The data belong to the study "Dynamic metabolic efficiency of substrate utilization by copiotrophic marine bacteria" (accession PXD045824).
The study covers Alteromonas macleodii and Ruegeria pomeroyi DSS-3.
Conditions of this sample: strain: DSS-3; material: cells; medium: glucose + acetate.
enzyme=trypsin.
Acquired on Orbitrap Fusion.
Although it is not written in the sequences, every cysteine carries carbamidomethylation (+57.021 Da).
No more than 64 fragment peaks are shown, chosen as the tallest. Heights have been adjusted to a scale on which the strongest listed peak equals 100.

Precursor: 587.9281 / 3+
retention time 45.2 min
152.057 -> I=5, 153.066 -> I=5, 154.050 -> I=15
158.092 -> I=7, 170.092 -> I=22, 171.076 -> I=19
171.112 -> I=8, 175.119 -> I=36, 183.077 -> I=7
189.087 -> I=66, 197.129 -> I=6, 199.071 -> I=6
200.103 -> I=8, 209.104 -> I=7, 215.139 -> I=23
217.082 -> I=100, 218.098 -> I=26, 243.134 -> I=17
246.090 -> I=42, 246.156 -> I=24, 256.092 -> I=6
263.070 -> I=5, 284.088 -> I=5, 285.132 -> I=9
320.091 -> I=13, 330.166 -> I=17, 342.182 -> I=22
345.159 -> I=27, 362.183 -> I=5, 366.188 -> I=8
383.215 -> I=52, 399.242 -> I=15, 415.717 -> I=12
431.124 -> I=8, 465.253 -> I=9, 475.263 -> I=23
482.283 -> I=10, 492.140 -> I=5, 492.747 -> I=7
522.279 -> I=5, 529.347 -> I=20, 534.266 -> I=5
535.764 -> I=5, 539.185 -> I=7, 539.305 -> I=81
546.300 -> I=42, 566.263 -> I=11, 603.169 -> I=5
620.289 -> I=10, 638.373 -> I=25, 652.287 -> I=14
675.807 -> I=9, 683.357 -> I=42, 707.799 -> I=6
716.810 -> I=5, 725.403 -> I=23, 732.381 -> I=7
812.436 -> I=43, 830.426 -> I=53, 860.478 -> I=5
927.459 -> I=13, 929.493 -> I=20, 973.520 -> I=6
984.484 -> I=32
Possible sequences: {"SELEGDM[+15.9949]GDSSVGVHAR": "almost certain"}
PTMs: oxidation on M7 | Chemical formula: C69H112N22O30S | Calculated monoisotopic mass: 1760.7635 Da | Precursor mass error: -0.6 ppm | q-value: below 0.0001 | Species: Ruegeria pomeroyi | Precursor neutral mass: 1760.762 Da
Assigned peaks:
* 217.08 = b2
* 539.31 = y5
* 189.09 = a2
* 383.22 = y3
* 812.44 = y8
* 175.12 = y1
* 984.48 = y10
* 638.37 = y6
* 246.16 = y2
* 725.40 = y7
* 215.14 = internal-EL-CO
* 330.17 = b3
* 243.13 = internal-EL
* 652.29 = y13^2
* 927.46 = y9
* 320.09 = internal-GDM[+15.9949]
* 566.26 = y11^2
* 620.29 = y13-CH4SO^2
* 482.28 = y4
* 465.25 = y4-NH3
* 366.19 = y3-NH3
* 209.10 = internal-HA
* 492.75 = y10^2
* 158.09 = y1-NH3
* 199.07 = b2-H2O
* 707.80 = y14-H2O^2
* 263.07 = internal-DM[+15.9949]
* 534.27 = y11-CH4SO^2
* 522.28 = y5-NH3
* 716.81 = y14^2
Further peaks fit a co-eluting peptide: NMVFHAGTAAR (2+), giving b2 246.09, b3 345.16, y5 475.26, y6 546.30, y7 683.36, y8 830.43, y9 929.49